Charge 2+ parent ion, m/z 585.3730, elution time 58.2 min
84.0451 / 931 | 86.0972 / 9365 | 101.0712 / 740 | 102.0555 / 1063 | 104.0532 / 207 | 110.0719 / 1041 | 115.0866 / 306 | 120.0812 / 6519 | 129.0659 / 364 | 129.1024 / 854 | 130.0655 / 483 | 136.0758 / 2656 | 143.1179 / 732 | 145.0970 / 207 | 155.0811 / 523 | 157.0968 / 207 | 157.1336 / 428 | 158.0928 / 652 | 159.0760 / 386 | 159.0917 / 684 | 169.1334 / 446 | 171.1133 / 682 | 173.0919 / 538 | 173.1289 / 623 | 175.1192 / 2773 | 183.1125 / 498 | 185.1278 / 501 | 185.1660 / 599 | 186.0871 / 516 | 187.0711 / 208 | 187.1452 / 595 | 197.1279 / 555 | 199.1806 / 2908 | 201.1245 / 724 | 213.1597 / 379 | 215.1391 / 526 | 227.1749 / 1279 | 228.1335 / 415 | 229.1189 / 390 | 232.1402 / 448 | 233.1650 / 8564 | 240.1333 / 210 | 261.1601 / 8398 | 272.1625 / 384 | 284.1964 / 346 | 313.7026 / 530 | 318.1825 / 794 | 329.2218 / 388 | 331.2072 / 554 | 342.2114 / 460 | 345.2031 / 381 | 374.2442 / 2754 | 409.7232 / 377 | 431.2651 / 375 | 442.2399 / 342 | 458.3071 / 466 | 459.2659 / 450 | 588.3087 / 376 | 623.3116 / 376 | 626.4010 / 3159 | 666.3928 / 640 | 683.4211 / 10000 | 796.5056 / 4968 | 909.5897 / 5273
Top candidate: FILIGPAGLLR (high)
PTMs: none
Theoretical neutral mass: 1168.7332 Da
Explained intensity: 76%
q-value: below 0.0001
Protein's organism: Frankia alni
Residues the ladder does not order: F1-I2, P6-A7, G8-L10
Peak annotations: y1 (175.1192) | y4 (458.3071) | y6 (626.4010) | y6++ (313.7026) | y7 (683.4211) | y7++ (342.2114) | y8 (796.5056) | y9 (909.5897) | b2 (261.1601) | b3 (374.2442) | y1-NH3 (158.0928) | y7-NH3 (666.3928) | a2 (233.1650) | int(AG-CO) (101.0712) | int(AG) (129.0659) | int(IG-CO) (143.1179) | int(GP) (155.0811) | int(IG) (171.1133) | int(IL-CO) (199.1806) | int(IL) (227.1749) | int(LIG) (284.1964) | imm L/I (86.0972) | imm F (120.0812)

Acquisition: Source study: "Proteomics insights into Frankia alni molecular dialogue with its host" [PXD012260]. Organism: Frankia alni ACN14a. Experimental condition: strain: ACN14a. Protein cleavage by trypsin. Which instrument? Q Exactive.